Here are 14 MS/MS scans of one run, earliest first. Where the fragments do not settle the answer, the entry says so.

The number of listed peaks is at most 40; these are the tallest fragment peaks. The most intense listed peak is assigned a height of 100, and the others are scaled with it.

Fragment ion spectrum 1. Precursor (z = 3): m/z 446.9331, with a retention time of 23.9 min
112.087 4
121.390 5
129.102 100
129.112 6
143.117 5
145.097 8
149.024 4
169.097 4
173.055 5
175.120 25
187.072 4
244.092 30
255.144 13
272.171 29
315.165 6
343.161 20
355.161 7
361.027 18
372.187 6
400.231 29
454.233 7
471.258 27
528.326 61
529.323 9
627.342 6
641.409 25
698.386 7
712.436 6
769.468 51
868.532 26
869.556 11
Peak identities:
  112.087 immonium R-NH3
  129.112 immonium R
  169.097 b2-NH3
  173.055 internal GD
  175.120 y1
  187.072 internal DA
  244.092 internal GDA
  255.144 y2-NH3
  272.171 y2
  343.161 internal GDAV
  355.161 b4-NH3
  372.187 b4
  400.231 y3
  454.233 b5-NH3
  471.258 b5
  528.326 y4
  627.342 b7
  641.409 y5
  698.386 b8
  712.436 y6
  769.468 y7
  868.532 y8
Plausible peptides:
#1 KGDAVVGAIKQPR (confidence 99%)
PTMs: none
Bonds covered: 9 of 12
Source protein: Transcription termination factor Rho (rho, A0A2T7W412)
Protein positions: 412-424

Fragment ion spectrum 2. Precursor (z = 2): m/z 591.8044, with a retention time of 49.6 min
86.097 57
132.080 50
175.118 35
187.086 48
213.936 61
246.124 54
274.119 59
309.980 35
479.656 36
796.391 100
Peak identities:
  86.097 immonium L/I
  175.118 y1
  246.124 a2
  274.119 b2
  796.391 y7
Plausible peptides:
#1 SWIGENAIHR (confidence 90%)
PTMs: none
Bonds covered: 3 of 9

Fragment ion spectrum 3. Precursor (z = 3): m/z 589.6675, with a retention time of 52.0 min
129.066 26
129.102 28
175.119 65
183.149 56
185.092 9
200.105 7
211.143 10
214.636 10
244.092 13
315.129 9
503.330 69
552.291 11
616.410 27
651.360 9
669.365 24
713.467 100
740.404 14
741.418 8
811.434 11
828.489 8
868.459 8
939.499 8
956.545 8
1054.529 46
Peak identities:
  129.066 internal AG
  175.119 y1
  183.149 internal PI-CO
  211.143 internal PI
  244.092 internal GAD
  315.129 internal AGAD
  503.330 y4
  552.291 b5-H2O
  616.410 y5
  651.360 b6-H2O
  669.365 b6
  713.467 y6
  740.404 b7
  811.434 b8
  828.489 y7
  868.459 b9
  939.499 b10
  956.545 y9
  1054.529 b11
Plausible peptides:
#1 EGLRNVAAGADPISLKR (confidence 99%)
PTMs: none
Bonds covered: 9 of 16

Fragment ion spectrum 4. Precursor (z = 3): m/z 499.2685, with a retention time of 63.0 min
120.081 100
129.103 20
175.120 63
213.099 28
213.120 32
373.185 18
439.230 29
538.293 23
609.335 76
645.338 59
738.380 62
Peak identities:
  120.081 immonium F
  175.120 y1
  373.185 internal GPAF
  439.230 y3
  538.293 y4
  609.335 y5
  645.338 b7
  738.380 y6
Plausible peptides:
#1 SGKGPAFIEAVTYR (confidence 90%)
PTMs: none
Bonds covered: 6 of 13

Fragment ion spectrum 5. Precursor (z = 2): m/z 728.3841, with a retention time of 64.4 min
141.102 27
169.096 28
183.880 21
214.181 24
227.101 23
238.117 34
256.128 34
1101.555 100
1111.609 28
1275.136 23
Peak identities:
  141.102 a2
  169.096 b2
  227.101 internal PE
  238.117 b3-H2O
  256.128 b3
  1101.555 y11
Plausible peptides:
#1 APSVPESAFVAPGAR (confidence 60%)

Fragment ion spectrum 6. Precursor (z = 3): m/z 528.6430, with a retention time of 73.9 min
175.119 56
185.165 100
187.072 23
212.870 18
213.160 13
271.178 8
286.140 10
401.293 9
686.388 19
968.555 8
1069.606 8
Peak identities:
  175.119 y1
  185.165 a2
  187.072 internal GE
  213.160 b2
  271.178 y2-NH3
  286.140 internal VGE
  401.293 y3
  686.388 y12(2+)
  968.555 y8-NH3
  1069.606 y9-NH3
Plausible peptides:
#1 IVGEVTADRLEILR (confidence 60%)

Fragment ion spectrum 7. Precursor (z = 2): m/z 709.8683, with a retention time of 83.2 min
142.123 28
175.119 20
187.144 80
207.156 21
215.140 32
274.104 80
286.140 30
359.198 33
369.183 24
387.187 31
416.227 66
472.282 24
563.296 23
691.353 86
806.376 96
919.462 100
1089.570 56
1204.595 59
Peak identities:
  175.119 y1
  187.144 a2
  215.140 b2
  274.104 internal TDG
  286.140 internal DGL
  359.198 y3
  369.183 b4-H2O
  387.187 b4
  416.227 y4
  563.296 y5
  691.353 y6
  806.376 y7
  919.462 y8
  1089.570 y10
  1204.595 y11
Plausible peptides:
#1 ITDGLLDQFGPSR (confidence 99%)
PTMs: none
Bonds covered: 10 of 12

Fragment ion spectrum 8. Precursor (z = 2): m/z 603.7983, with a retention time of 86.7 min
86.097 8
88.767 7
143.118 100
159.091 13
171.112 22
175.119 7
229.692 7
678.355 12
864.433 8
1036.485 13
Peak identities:
  86.097 immonium L/I
  143.118 a2
  159.091 immonium W
  171.112 b2
  175.119 y1
  678.355 y5
  864.433 y6
  1036.485 y8
Plausible peptides:
#1 AVGDWEFNLR (confidence 90%)
PTMs: none
Bonds covered: 4 of 9

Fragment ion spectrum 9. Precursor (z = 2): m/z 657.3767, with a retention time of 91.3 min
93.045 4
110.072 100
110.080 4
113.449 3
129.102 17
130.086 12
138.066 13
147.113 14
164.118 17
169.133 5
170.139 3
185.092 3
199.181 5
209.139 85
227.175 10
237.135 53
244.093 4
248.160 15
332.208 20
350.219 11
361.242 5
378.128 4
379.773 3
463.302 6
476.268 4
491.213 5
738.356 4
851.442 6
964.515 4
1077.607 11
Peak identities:
  110.072 immonium H
  129.102 y1-H2O
  130.086 y1-NH3
  147.113 y1
  199.181 internal LI-CO
  209.139 a2
  227.175 internal LI
  237.135 b2
  248.160 y2
  332.208 b3-H2O
  350.219 b3
  361.242 y3
  378.128 internal FDD
  463.302 b4
  476.268 y4
  491.213 internal IFDD
  738.356 y6
  851.442 y7
  1077.607 y9
Plausible peptides:
#1 HVLIIFDDLTK (confidence 99%)
PTMs: none
Bonds covered: 8 of 10

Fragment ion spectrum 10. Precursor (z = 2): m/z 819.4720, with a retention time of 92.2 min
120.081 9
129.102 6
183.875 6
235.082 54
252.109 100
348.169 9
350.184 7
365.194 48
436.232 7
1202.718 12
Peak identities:
  120.081 immonium F
  129.102 y1-H2O
  235.082 b2-NH3
  252.109 b2
  348.169 b3-NH3
  365.194 b3
  436.232 b4
  1202.718 y11
Plausible peptides:
#1 NHIAPVVLLTAFSQK (confidence 60%)

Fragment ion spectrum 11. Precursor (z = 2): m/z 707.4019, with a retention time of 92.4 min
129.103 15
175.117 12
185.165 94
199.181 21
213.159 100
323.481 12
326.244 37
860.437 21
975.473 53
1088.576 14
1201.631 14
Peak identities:
  175.117 y1
  185.165 a2
  213.159 b2
  326.244 b3
  860.437 y8
  975.473 y9
  1088.576 y10
  1201.631 y11
Plausible peptides:
#1 IVLIDGAEVDLTR (confidence 90%)
PTMs: none
Bonds covered: 5 of 12

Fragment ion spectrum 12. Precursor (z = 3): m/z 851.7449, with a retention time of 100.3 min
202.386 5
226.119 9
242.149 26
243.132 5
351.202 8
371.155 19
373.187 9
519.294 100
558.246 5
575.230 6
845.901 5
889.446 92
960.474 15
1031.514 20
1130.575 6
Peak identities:
  226.119 internal PAG
  242.149 b3
  243.132 internal LE
  351.202 y3
  371.155 internal PASD
  373.187 internal PAGF
  519.294 y5
  889.446 y9
  960.474 y10
  1031.514 y11
  1130.575 y12
Plausible peptides:
#1 GALEDAGAMEYTTIVAAPASDPAGFK (confidence 90%)
PTMs: none
Bonds covered: 7 of 25
Source protein: ATP synthase subunit alpha (atpA, A0A147ESU5)
Protein positions: 222-247

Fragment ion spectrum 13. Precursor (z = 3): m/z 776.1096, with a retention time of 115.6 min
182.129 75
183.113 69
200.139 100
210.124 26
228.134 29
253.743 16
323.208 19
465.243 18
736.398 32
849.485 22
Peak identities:
  200.139 a2
  210.124 b2-H2O
  228.134 b2
  323.208 b3-H2O
  465.243 y5
  736.398 y8
  849.485 y9
Plausible peptides:
#1 QVILDEVRVPASAVLGTLGGGFK (confidence 60%)

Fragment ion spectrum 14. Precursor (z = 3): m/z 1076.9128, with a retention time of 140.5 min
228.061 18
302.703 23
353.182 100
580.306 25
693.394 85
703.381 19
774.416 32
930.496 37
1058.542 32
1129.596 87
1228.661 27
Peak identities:
  353.182 b3
  580.306 b5
  693.394 b6
  703.381 y6
  774.416 y7
  930.496 y9
  1058.542 y10
  1129.596 y11
  1228.661 y12
Plausible peptides:
#1 (pyro)-QIQLNILEVKNPEADAQLVAQGVAEQLSAR (confidence 90%)
PTMs: cyclisation to pyroglutamate on the N-terminus
Bonds covered: 9 of 29
Source protein: Small ribosomal subunit protein uS3 (rpsC, A0A2T7WQT6)
Protein positions: 102-131

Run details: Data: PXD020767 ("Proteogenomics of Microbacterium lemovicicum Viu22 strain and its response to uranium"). The specimen is from Microbacterium sp. LEw-1055. The sample: strain: Viu22. For digestion, trypsin was used. Spectra from Q Exactive HF.